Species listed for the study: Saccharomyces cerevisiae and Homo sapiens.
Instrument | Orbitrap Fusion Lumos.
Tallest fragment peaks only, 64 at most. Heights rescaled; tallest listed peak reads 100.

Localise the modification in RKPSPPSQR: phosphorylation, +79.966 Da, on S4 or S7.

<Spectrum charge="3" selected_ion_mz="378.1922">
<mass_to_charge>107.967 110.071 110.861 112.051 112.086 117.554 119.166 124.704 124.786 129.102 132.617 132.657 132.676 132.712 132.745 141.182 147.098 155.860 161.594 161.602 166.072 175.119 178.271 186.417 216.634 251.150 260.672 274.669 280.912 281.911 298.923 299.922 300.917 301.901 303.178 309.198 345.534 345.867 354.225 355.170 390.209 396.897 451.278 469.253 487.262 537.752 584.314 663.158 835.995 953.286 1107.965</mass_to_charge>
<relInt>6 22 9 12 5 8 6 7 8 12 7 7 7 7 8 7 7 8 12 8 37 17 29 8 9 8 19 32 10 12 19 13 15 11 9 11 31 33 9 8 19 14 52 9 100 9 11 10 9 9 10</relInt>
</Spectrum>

The peptide is RKPS(ph)PPSQR, with the modification on S4. Ion(s) y3 at 390.209, y4 at 487.262 and y5 at 584.314: match for S4, no match for S7.

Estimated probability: 0.99
Annotation:
112.086: imm R-NH3
175.119: y1
274.669: b5-H3PO4²⁺
303.178: y2
345.534: precursor-H3PO4³⁺
345.867: precursor-H3PO4³⁺ isotope
390.209: y3
451.278: b4-H3PO4
469.253: y4-H2O
487.262: y4
584.314: y5